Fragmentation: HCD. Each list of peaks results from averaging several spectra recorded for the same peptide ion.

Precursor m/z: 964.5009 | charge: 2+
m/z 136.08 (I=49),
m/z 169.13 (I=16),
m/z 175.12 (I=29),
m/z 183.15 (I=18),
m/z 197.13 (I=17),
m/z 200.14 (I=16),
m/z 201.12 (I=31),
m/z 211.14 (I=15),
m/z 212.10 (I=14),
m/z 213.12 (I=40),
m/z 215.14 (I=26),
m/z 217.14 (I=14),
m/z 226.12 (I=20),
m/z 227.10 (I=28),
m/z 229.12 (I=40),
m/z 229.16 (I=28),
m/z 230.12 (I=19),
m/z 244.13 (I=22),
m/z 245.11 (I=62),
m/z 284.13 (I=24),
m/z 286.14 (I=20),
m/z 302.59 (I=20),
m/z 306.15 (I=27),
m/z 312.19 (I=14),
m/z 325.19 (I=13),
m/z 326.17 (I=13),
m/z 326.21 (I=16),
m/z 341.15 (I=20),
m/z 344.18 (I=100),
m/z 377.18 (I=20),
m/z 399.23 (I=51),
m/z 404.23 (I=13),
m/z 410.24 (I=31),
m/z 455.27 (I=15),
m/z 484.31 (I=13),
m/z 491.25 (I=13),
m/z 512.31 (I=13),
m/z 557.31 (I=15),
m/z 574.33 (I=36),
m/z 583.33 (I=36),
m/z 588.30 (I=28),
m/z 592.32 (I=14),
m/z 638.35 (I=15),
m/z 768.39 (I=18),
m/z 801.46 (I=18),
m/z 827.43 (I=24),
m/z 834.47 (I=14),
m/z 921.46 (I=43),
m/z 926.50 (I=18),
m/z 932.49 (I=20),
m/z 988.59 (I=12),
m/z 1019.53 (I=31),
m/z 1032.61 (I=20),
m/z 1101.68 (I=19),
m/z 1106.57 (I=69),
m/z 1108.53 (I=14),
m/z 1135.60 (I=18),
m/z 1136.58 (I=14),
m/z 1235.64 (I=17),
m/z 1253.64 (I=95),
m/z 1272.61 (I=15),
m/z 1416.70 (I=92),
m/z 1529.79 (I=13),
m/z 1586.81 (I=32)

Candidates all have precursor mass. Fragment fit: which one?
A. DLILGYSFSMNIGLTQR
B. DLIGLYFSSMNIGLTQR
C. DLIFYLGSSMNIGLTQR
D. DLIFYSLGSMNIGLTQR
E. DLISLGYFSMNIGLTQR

DLIGLYFSSMNIGLTQR, listed as B.

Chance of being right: 0.99
Matched peaks: 175.12 y1 | 404.23 y3 | 574.33 y5 | 801.46 y7 | 932.49 y8 | 1019.53 y9 | 1106.57 y10 | 1253.64 y11 | 1416.70 y12 | 1529.79 y13 | 1586.81 y14 | 229.12 b2 | 399.23 b4 | 512.31 b5 | 557.31 y5-NH3 | 1235.64 y11-H2O | 201.12 a2 | 484.31 a5 | 197.13 internal LT-H2O | 212.10 internal TQ-H2O | 215.14 internal LT | 230.12 internal TQ | 136.08 Y immonium